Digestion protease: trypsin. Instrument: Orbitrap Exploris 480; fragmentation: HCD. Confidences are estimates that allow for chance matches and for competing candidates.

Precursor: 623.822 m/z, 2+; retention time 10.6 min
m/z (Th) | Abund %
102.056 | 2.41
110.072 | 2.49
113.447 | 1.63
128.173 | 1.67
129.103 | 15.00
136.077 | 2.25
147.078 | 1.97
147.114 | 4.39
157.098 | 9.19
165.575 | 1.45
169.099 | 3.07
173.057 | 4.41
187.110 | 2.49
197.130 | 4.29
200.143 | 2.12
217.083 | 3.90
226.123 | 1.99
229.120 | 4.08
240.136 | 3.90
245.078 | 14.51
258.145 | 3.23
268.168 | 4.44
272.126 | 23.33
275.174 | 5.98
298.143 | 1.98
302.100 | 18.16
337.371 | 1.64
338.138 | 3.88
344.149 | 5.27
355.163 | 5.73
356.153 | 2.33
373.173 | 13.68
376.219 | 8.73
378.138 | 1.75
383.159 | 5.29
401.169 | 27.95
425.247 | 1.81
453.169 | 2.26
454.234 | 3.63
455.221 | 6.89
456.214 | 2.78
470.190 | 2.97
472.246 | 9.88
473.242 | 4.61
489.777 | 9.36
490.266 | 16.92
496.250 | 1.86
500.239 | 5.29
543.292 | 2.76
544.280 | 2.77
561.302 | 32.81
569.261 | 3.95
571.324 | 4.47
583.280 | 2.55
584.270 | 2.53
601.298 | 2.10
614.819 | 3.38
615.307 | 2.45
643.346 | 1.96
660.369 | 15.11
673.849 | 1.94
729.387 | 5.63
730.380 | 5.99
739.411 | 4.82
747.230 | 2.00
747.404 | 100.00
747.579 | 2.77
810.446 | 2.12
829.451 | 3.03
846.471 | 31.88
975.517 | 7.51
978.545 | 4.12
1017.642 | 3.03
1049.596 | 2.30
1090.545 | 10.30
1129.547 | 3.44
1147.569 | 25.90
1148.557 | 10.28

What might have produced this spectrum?
1) VGDEVSVANTQK [very strong, 99%]

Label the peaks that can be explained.
* 147.11 = y1+
* 275.17 = y2+
* 376.22 = y3+
* 490.27 = y4+
* 561.30 = y5+
* 660.37 = y6+
* 747.40 = y7+
* 846.47 = y8+
* 975.52 = y9+
* 1090.55 = y10+
* 1147.57 = y11+
* 157.10 = b2+
* 272.13 = b3+
* 401.17 = b4+
* 500.24 = b5+
* 258.15 = y2-NH3+
* 473.24 = y4-NH3+
* 543.29 = y5-H2O+
* 544.28 = y5-NH3+
* 643.35 = y6-NH3+
* 729.39 = y7-H2O+
* 730.38 = y7-NH3+
* 829.45 = y8-NH3+
* 1129.55 = y11-H2O+
* 383.16 = b4-H2O+
* 569.26 = b6-H2O+
* 129.10 = a2+
* 373.17 = a4+
* 472.25 = a5+
* 614.82 = p-H2O++
* 615.31 = p-NH3++
* 169.10 = int. VS-H2O
* 173.06 = int. GD
* 187.11 = int. VS
* 217.08 = int. DE-CO
* 229.12 = int. EV
* 245.08 = int. DE
* 302.10 = int. GDE
* 344.15 = int. DEV
* 102.06 = imm. E

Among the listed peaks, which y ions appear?
y1, y2, y3, y4, y5, y6, y7, y8, y9, y10 and y11.